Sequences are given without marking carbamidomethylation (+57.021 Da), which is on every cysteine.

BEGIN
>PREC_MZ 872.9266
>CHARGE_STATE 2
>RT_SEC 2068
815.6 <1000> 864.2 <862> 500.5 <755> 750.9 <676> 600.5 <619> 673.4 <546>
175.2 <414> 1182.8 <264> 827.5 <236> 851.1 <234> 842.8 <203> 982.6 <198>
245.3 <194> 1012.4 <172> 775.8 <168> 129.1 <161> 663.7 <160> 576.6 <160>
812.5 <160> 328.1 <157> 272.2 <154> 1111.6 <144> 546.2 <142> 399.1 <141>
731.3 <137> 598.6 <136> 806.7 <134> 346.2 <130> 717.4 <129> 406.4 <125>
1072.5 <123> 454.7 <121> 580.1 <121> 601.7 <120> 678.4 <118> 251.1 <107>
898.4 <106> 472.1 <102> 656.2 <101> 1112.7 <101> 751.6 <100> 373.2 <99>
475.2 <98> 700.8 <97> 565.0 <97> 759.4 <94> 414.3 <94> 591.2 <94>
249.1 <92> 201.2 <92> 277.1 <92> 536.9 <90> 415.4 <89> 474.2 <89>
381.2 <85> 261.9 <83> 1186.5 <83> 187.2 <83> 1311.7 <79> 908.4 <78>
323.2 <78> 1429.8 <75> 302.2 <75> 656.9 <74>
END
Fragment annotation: 175.2 is y1 +R, 261.9 is y2 +S, 406.4 is y4 +GS, 673.4 is y7 +PAV, 472.1 is y9²⁺ +LR, 500.5 is y10²⁺ +G, 565.0 is y11²⁺ +E, 600.5 is y12²⁺ +A, 750.9 is y15²⁺ +TAE, 815.6 is y16²⁺ +E, 245.3 is b2 +DE, 346.2 is b3 +T, 546.2 is b5 +AE, 1072.5 is b10, 536.9 is b10²⁺, 812.5 is y8-NH3, 982.6 is y10-NH3, 1111.6 is y11-NH3, 328.1 is b3-H2O, 399.1 is b4-H2O, 898.4 is b9-H2O, 864.2 is precursor-H2O²⁺, 1112.7 is y11-NH3 13C
Likeliest peptide: DETAEAEGLRPAVGSSR
Confidence in the match: 99%
Other candidates: none close
Modifications: none
Formula: C70H117N23O29
Explained intensity: 58%
Bond coverage: 11 of 16
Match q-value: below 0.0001
From protein: tRNA-2-methylthio-N(6)-dimethylallyladenosine synthase (miaB, A0QVX5)
Position in protein: 5-21
Protein's organism: Mycolicibacterium smegmatis
Precursor neutral mass: 1743.839 Da
Stretches of unproven order: A4-E5, L9-R10, P11-V13, G14-S15

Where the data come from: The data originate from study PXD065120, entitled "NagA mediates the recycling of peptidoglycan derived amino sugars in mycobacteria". Organism of origin: Mycolicibacterium smegmatis. The proteins had been digested by trypsin. The mass spectrometer was Orbitrap Fusion. Fragment tolerance: 0.5 m/z.